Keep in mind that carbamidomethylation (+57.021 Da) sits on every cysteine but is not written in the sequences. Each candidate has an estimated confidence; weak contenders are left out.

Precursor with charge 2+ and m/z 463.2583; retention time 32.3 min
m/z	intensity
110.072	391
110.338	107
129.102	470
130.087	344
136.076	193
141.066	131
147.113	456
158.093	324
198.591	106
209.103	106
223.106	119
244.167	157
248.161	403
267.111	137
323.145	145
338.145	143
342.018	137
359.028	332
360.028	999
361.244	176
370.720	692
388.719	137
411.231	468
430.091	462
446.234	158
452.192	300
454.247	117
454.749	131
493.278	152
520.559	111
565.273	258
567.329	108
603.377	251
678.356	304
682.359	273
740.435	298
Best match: NAHEILTK - 99%
Modified residues: none | Chemical formula: C40H68N12O13 | Monoisotopic mass: 924.5029 Da | Backbone bonds with an ion: 6 of 7 | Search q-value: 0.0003 | Protein match: UPF0674 endoplasmic reticulum membrane protein YNR021W (YNR021W, P53723) | Location: 183-190 | Organism: Saccharomyces cerevisiae
Peak identities:
* 147.113 = y1
* 248.161 = y2
* 361.244 = y3
* 603.377 = y5
* 740.435 = y6
* 370.720 = y6^2
* 323.145 = b3
* 452.192 = b4
* 565.273 = b5
* 678.356 = b6
* 129.102 = y1-H2O
* 130.087 = y1-NH3
* 158.093 = a2
* 454.247 = p-H2O^2
* 454.749 = p-NH3^2
* 209.103 = internal AH
* 267.111 = internal HE
* 338.145 = internal AHE
* 493.278 = internal HEIL
* 110.072 = imm H

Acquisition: The biological material was derived from Saccharomyces cerevisiae. Sample conditions: material: mitochondria. Peptides were produced with trypsin as the protease. Acquired on Orbitrap Exploris 480.